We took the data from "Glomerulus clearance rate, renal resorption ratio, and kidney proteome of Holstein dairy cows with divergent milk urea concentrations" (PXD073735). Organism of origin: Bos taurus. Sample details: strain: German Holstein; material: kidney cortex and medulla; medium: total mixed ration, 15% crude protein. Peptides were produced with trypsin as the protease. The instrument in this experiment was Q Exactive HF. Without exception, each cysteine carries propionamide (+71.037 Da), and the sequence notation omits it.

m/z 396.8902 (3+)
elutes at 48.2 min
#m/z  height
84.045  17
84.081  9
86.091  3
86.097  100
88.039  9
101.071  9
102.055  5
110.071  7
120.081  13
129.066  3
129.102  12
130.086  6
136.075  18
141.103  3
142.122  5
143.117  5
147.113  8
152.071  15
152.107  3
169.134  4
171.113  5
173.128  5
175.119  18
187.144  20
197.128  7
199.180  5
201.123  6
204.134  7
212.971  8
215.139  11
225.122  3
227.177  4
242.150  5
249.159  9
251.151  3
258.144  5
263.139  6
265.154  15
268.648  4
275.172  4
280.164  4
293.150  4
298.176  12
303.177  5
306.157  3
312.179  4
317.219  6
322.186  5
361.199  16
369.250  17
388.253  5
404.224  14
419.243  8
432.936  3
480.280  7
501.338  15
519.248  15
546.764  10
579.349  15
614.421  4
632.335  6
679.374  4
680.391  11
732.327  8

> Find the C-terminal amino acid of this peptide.
R (arginine).

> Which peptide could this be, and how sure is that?
LTTLQLDTQR 0.99

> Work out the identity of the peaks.
immonium Q-NH3: 84.045
immonium L/I: 86.097
immonium D: 88.039
immonium Q: 101.071
y1: 175.119
a2: 187.144
b2-H2O: 197.128
b2: 215.139
b3-H2O: 298.176
y2: 303.177
y3: 404.224
y4: 519.248
y5: 632.335

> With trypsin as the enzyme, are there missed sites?
Count: 0.

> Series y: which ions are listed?
y1, y2, y3, y4 and y5.